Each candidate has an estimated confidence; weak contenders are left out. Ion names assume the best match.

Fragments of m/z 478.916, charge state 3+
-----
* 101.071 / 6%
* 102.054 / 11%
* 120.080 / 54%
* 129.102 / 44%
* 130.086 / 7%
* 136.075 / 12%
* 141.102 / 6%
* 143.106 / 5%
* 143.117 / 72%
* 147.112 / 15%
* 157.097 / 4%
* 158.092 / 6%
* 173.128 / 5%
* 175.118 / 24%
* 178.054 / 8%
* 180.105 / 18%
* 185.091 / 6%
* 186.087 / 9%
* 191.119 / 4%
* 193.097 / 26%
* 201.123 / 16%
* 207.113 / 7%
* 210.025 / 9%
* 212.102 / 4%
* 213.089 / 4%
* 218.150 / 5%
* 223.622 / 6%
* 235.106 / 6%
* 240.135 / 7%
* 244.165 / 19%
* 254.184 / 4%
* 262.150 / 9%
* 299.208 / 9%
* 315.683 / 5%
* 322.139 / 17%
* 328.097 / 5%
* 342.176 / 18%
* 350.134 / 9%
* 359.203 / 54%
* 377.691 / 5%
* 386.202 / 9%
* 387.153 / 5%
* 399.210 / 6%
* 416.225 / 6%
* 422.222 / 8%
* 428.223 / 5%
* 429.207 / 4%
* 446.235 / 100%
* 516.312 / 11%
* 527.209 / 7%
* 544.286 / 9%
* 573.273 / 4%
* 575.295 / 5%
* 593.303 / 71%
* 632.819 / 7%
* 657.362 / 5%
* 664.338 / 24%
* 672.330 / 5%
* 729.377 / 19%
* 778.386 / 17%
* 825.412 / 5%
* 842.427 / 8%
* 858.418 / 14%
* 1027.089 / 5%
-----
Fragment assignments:
175.118,y1 +R
262.150,y2 +S
359.203,y3 +P
180.105,y3 2+
446.235,y4 +S
223.622,y4 2+
593.303,y5 +F
664.338,y6 +A
778.386,y7 +N
632.819,y11 2+
299.208,b2 +(cam)-LK
657.362,b5 +QTE
386.202,b6 2+ +N
842.427,b7 +A
158.092,y1-NH3
342.176,y3-NH3
428.223,y4-H2O
429.207,y4-NH3
575.295,y5-H2O
141.102,b2-H2O 2+
377.691,b6-NH3 2+
825.412,b7-NH3
143.117,a1
157.097,internal SP-CO
185.091,internal SP
186.087,internal NA
207.113,internal FS-CO
235.106,internal FS
101.071,imm Q
102.054,imm E
120.080,imm F
Ranking: {"(cam)-LKQTENAFSPSR": "75%", "LK(cam)QTENAFSPSR": "5%"}
Positional isomers that this scan does not fully resolve.
Species: Mus musculus
Observed mass: 1433.726 Da

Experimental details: This sample is of Mus musculus origin. Experimental condition: material: keratinocytes; genotype: Cre-inducible TurboID-MAP3K1 transgenic. Digest: trypsin. Fragmentation by HCD; spectra measured on Orbitrap Eclipse.